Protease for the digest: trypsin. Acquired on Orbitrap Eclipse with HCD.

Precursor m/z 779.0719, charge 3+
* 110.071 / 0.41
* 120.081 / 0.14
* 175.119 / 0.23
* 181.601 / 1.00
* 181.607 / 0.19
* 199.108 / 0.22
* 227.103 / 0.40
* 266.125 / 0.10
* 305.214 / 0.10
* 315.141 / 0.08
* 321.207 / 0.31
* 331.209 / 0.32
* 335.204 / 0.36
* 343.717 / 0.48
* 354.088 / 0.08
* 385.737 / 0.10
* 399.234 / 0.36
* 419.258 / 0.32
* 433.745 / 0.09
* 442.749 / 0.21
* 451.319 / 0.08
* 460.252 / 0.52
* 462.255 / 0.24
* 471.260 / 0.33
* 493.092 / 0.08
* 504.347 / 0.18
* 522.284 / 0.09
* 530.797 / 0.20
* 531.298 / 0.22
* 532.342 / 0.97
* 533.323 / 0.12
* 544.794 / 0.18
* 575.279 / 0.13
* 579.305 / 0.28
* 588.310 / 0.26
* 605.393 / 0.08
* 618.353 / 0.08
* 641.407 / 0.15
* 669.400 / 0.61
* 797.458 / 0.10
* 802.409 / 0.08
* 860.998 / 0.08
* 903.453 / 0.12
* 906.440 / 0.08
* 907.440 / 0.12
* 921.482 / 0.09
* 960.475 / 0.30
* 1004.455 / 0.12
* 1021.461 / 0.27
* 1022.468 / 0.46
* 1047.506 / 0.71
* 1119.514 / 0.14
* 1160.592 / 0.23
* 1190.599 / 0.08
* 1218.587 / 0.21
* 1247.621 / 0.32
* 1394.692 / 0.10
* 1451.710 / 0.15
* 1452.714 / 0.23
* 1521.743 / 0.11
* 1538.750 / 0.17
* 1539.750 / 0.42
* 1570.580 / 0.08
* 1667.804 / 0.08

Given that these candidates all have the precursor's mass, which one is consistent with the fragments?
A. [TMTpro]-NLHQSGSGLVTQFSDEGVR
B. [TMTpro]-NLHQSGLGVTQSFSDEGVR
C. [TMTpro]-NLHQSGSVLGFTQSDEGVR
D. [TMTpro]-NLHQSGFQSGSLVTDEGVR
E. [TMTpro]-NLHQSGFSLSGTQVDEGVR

Answer: E, [TMTpro]-NLHQSGFSLSGTQVDEGVR. Compare the matched b and y ions: 15 for A, 15 for B, 15 for C, 17 for D and 23 for E.

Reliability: firm
Peak labels: 532.34 -> b2 | 1047.51 -> y10 | 669.40 -> b3 | 460.25 -> y4 | 110.07 -> immonium H | 399.23 -> b4^2 | 335.20 -> b3^2 | 471.26 -> b6^2 | 331.21 -> y3 | 419.26 -> b1 | 1247.62 -> y12 | 960.48 -> y9 | 579.31 -> b8-H2O^2 | 588.31 -> b8^2 | 462.26 -> b6-H2O^2 | 175.12 -> y1 | 1160.59 -> y11 | 1452.71 -> y14+i | 442.75 -> b5^2 | 504.35 -> a2 | 544.79 -> b7^2 | 1538.75 -> y15 | 1451.71 -> y14 | 641.41 -> a3 | 120.08 -> immonium F | 575.28 -> y5 | 903.45 -> y8 | 305.21 -> tag ion | 1394.69 -> y13 | 266.13 -> int HQ | 797.46 -> b4 | 433.75 -> b5-H2O^2 | 802.41 -> y7